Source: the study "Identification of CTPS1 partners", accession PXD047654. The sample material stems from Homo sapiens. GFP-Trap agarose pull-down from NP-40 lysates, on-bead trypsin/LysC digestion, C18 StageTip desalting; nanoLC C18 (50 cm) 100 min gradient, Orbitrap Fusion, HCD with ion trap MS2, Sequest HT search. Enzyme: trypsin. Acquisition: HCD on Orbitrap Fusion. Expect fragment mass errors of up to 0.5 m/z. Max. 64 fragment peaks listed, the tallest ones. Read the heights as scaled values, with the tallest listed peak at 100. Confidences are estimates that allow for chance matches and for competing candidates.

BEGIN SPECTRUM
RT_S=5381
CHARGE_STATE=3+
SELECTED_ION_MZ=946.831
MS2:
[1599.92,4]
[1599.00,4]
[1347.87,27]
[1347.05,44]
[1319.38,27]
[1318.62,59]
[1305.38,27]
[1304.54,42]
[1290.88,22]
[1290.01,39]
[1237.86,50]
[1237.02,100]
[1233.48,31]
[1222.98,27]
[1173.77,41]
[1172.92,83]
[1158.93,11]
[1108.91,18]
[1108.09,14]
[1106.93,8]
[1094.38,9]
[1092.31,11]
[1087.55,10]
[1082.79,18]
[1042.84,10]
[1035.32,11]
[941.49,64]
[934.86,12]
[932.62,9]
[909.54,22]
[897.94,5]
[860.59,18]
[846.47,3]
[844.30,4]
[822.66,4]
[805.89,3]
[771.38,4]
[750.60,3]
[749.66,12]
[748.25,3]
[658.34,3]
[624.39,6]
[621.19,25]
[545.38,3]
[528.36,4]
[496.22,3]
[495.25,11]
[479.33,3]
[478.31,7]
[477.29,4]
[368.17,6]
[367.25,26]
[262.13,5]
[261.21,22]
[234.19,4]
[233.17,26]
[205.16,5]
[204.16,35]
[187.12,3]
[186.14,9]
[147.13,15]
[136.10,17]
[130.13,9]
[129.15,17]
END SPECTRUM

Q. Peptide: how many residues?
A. Length: 24 residues.

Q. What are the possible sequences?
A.
1. LFIGNLPREATEQEIRSLFEQYGK [very high, 99%]

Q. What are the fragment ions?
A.
129.15  y1-H2O
136.10  immonium Y
147.13  y1
186.14  y2-H2O
204.16  y2
233.17  a2
261.21  b2
367.25  y3
368.17  y3 13C
477.29  y4-H2O
478.31  y4-NH3
479.33  y4-NH3 13C
495.25  y4
496.22  y4 13C
528.36  b5-NH3
545.38  b5
621.19  y10^2+
624.39  y5
658.34  b6
749.66  y12^2+
771.38  y6
822.66  y21^3+
860.59  y22^3+
909.54  y23^3+
934.86  b16^2+
1042.84  y17^2+
1108.09  b19^2+
1172.92  b20^2+
1233.48  y21^2+
1237.02  b21^2+
1290.01  y22^2+
1318.62  b22^2+
1347.05  b23^2+
1599.00  b14
1599.92  b14 13C

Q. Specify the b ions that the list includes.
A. b2, b5, b6, b14, b16, b19, b20, b21, b22 and b23.

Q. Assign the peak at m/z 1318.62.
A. For m/z 1318.62, the assignment is b22^2+: the first 22 residues (LFIGNLPREATEQEIRSLFEQY), charge 2+.

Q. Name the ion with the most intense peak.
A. Identity of m/z 1237.02: b21^2+ - the first 21 residues (LFIGNLPREATEQEIRSLFEQ), charge 2+.

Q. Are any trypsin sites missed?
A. 2, C-terminal to R8 and R16.